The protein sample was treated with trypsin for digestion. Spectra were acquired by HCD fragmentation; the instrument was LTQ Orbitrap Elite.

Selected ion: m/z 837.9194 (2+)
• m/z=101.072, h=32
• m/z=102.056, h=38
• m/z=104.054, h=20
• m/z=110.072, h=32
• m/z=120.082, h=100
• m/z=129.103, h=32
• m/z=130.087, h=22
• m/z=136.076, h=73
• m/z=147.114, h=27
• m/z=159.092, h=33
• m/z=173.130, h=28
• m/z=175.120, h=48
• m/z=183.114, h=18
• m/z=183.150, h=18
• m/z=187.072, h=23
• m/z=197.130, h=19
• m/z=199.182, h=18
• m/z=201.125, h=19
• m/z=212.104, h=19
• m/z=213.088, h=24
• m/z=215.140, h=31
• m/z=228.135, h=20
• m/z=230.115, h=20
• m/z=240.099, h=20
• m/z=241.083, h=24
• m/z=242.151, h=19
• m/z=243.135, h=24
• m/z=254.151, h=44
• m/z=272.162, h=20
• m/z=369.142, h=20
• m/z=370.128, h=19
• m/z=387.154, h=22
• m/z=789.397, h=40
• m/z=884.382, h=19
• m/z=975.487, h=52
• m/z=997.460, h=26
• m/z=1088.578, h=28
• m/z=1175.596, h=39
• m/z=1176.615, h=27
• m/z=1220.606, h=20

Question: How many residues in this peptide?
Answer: Residues: 13.

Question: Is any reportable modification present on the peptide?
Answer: None.

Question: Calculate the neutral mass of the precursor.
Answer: Result 1673.824 Da; calc: (m/z − 1.00728) × 2.

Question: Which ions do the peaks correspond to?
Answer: 175.120 = y1, 789.397 = y6, 975.487 = y7, 1088.578 = y8, 1175.596 = y9, 387.154 = b3, 240.099 = b2-H2O, 241.083 = b2-NH3, 369.142 = b3-H2O, 370.128 = b3-NH3, 101.072 = a1, 230.115 = a2, 102.056 = imm(E), 159.092 = imm(W)

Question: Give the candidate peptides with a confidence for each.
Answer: QEELSLWSWLNNR [99%]

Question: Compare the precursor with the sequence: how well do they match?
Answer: Expected m/z 837.9154; deviation +4.8 ppm.

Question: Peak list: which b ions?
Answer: b3.

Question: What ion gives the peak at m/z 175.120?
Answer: mz=175.120; ion=y1; description=the last residue (R), charge 1+

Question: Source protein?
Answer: VASt domain-containing protein (CAALFM_C107440WA, A0A1D8PE20), residues 1009 to 1021.